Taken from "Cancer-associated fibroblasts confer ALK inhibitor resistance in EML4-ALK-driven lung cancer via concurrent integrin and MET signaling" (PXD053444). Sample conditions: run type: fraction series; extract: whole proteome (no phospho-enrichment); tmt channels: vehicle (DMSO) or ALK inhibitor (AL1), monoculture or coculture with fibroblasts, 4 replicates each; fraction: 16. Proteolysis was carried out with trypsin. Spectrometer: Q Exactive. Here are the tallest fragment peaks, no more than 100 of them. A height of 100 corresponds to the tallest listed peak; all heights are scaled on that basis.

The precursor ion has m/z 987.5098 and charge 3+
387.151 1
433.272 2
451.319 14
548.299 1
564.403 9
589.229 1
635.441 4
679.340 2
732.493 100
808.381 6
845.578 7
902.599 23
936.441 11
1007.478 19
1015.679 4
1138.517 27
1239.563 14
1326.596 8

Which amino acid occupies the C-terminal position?
Lysine, symbol K.

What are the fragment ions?
y1 +K(tmtpro) = 451.32 | y2 +L = 564.40 | y3 +A = 635.44 | y4 +P = 732.49 | y5 +L = 845.58 | y6 +G = 902.60 | y7 +L = 1015.68 | b1 +(tmtpro)-Q = 433.27 | b2 +D = 548.30 | b3 +M = 679.34 | b4 +E = 808.38 | b5 +Q = 936.44 | b6 +A = 1007.48 | b7 +M = 1138.52 | b8 +T = 1239.56 | b9 +S = 1326.60

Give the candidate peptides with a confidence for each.
(tmtpro)-QDMEQAMTSSEMANSLGLPALK(tmtpro)
Conf.: almost certain, 99%